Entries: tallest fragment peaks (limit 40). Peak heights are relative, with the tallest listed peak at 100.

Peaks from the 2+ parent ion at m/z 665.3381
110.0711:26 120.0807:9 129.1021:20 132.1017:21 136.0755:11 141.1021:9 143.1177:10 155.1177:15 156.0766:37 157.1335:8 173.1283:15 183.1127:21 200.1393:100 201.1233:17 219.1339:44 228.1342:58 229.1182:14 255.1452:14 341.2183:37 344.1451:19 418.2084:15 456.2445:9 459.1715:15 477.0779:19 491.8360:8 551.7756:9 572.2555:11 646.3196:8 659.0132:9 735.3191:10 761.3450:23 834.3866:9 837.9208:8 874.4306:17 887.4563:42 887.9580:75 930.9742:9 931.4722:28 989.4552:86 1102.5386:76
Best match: NLIDLDDLYVH [99%]
PTMs: none
Matched intensity: 60%
Protein's organism: Homo sapiens
Residues whose order the peaks leave open: N1-L2, D7-L8
Ion assignments: 110.0711 is imm(H); 136.0755 is imm(Y); 156.0766 is y1+; 200.1393 is a2+; 201.1233 is internal ID-CO; 228.1342 is b2+; 229.1182 is internal ID; 255.1452 is y2+; 341.2183 is b3+; 344.1451 is internal DLD; 418.2084 is y3+; 456.2445 is b4+; 459.1715 is internal DLDD; 551.7756 is y9++; 646.3196 is y5+; 761.3450 is y6+; 874.4306 is y7+; 989.4552 is y8+; 1102.5386 is y9+

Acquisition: The origin of the sample is Homo sapiens. Enzyme: none (no digestion step). Precursors were fragmented using HCD; instrument: Orbitrap Fusion.